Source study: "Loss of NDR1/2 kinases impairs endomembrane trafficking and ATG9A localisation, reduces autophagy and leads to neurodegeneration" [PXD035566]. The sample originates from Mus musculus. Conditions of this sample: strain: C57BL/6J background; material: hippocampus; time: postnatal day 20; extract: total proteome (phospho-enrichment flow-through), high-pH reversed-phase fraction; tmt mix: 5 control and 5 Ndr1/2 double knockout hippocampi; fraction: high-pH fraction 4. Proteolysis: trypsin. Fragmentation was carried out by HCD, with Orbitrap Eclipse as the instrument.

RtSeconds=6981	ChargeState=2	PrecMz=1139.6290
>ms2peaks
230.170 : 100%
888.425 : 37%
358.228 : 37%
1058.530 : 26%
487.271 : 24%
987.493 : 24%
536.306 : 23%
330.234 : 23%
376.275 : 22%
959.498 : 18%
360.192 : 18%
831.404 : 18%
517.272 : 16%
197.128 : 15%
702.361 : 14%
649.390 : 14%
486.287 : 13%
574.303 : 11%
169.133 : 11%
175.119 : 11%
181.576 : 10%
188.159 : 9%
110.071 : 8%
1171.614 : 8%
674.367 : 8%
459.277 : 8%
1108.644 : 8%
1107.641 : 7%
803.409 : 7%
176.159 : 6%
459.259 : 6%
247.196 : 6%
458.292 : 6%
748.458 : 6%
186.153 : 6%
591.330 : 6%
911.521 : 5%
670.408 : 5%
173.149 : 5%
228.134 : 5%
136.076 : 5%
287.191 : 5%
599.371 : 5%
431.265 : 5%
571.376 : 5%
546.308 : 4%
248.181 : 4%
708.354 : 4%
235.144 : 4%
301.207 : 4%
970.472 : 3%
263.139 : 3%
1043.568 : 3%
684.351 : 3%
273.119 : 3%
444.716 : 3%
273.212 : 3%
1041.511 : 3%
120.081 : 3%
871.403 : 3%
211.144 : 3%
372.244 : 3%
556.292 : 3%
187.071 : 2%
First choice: [TMT6plex]-QESQEGVALPVYVIC[Carbamidomethyl]K[TMT6plex] (99%)
Formula: C96[13C]8H170N22[15N]2O30S | Monoisotopic mass: 2277.2444 Da | Precursor error: -0.4 ppm | Explained intensity: 78% | Bonds covered: 14 of 15 | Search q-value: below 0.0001 | From protein: Adenylyltransferase and sulfurtransferase MOCS3 (Mocs3, A2BDX3) | Residues: 398-413 | Precursor neutral mass: 2277.243 Da
Assignments: 376.275 y(1) | 536.306 y(2) | 649.390 y(3) | 748.458 y(4) | 911.521 y(5) | 1107.641 y(7) | 358.228 b(1) | 487.271 b(2) | 574.303 b(3) | 702.361 b(4) | 831.404 b(5) | 888.425 b(6) | 987.493 b(7) | 1058.530 b(8) | 1171.614 b(9) | 556.292 b(3)-H2O | 684.351 b(4)-H2O | 871.403 b(6)-NH3 | 970.472 b(7)-NH3 | 1041.511 b(8)-NH3 | 330.234 a(1) | 459.277 a(2) | 546.308 a(3) | 674.367 a(4) | 803.409 a(5) | 959.498 a(7) | 169.133 internal-PV-CO | 187.071 internal-EG | 197.128 internal-PV | 211.144 internal-LP | 228.134 internal-GVA | 235.144 internal-VY-CO | 263.139 internal-VY | 360.192 internal-PVY | 459.259 internal-PVYV | 136.076 Y immonium | 230.170 cleaved tag | 1108.644 y(7) M+1